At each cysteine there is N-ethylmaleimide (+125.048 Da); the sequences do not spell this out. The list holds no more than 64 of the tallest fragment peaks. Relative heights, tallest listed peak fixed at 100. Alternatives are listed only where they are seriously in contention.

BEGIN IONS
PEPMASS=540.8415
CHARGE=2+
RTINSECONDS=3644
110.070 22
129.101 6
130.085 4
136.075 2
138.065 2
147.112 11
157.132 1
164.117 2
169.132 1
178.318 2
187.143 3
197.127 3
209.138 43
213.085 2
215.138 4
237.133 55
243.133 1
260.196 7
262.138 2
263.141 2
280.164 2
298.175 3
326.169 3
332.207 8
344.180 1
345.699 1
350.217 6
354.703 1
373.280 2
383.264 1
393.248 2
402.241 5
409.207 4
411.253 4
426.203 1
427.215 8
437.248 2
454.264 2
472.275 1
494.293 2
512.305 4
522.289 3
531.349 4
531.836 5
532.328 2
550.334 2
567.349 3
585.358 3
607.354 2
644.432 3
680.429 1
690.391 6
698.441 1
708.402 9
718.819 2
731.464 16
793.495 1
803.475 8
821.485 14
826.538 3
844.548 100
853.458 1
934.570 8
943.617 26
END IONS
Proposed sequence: HVLSLGTLIK
Confidence: almost certain
Other possibilities: none
Mods: none
Monoisotopic mass: 1079.6703 Da
Bonds covered: 9 of 9
Observed mass: 1079.668 Da
Peak labels:
- y1, 147.112
- y2, 260.196
- y3, 373.280
- y5, 531.349
- y6, 644.432
- y7, 731.464
- y8, 844.548
- y9, 943.617
- b2, 237.133
- b3, 350.217
- b4, 437.248
- b5, 550.334
- b6, 607.354
- b7, 708.402
- b7++, 354.703
- b8, 821.485
- b9, 934.570
- y1-H2O, 129.101
- y1-NH3, 130.085
- y8-H2O, 826.538
- b3-H2O, 332.207
- b7-H2O, 690.391
- b7-H2O++, 345.699
- b8-H2O, 803.475
- b8-H2O++, 402.241
- a2, 209.138
- a8, 793.495
- parent-H2O++, 531.836
- parent-NH3++, 532.328
- int. TL-CO, 187.143
- int. TL-H2O, 197.127
- int. TL, 215.138
- Imm-H, 110.070

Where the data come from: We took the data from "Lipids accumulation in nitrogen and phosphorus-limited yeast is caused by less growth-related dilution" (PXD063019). Species listed for the study: Yarrowia lipolytica and Rhodotorula toruloides. Conditions of this sample: strain: IFO0880; material: cells; method: label-free data-dependent acquisition, Orbitrap Fusion Lumos. The peptides result from digestion with trypsin. MS2 fragmentation method: HCD.